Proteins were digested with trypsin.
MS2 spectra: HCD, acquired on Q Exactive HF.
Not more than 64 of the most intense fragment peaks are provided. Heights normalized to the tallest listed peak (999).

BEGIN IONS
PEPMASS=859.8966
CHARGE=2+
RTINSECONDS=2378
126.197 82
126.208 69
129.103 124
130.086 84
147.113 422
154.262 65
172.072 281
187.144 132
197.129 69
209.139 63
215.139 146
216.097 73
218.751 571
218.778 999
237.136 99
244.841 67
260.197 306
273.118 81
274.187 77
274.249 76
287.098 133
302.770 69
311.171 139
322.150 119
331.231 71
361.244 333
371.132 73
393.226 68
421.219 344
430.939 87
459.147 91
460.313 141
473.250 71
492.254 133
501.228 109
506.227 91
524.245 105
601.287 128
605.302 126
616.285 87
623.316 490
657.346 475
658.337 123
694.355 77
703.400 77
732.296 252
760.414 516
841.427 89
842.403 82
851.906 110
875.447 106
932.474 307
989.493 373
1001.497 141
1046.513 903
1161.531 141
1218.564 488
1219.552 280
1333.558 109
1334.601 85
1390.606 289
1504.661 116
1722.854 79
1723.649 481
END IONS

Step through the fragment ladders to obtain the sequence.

The precursor at m/z 859.8966, charge 2+, has a neutral mass of 1717.779 Da.

y ladder, read from the C-terminal end, beginning with water plus a proton (19.018):
y1 147.113: +128.095 = K
y2 260.197: +113.084 = L/I
y3 361.244: +101.047 = T
y4 460.313: +99.069 = V
y? 703.400: +243.087 = a gap that could be D + Q, or E + N, or G + W
y? 760.414: +57.014 = G
y? 875.447: +115.033 = D
y? 932.474: +57.027 = G
y? 989.493: +57.019 = G
y? 1046.513: +57.020 = G
y? 1161.531: +115.018 = D
y? 1218.564: +57.033 = G
y? 1390.606: +172.042 = a gap that could be D + G
y? 1504.661: +114.055 = N
What remains between the final y ion and the whole peptide (MH+)? 214.12 = a gap that could be L/I + T

Here is the b series, read from the N-terminus and starting from a proton (1.007):
b2 215.139: +214.132 = a gap that could be L/I + T
b? 501.228: +286.089 = a stretch of undetermined residues

Result: [214.132 Da]N[172.042 Da]GDGGGDG[243.087 Da]VTLK, incomplete where a mass is shown. L = Leu or Ile.

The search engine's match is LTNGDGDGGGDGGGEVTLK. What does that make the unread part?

LT weighs 214.132, for the gap of 214.132.
GD weighs 172.048, for the gap of 172.042.
GGE weighs 243.086, for the gap of 243.087.
Calculated mass 1717.775 Da; observed 1717.779 Da.

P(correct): 0.99
Marked peaks:
y12	1046.51
y8	760.41
y14	1218.56
y1	147.11
y11	989.49
y3	361.24
y10	932.47
y2	260.20
y16	1390.61
int(NG)	172.07
b2	215.14
y4	460.31
y13	1161.53
b3-18	311.17
int(NGD)	287.10
a2	187.14
y1-18	129.10
y17	1504.66
b5	501.23
y9	875.45
y1-17	130.09
int(TNG)	273.12
y7	703.40
int(TN)	216.10
b2-18	197.13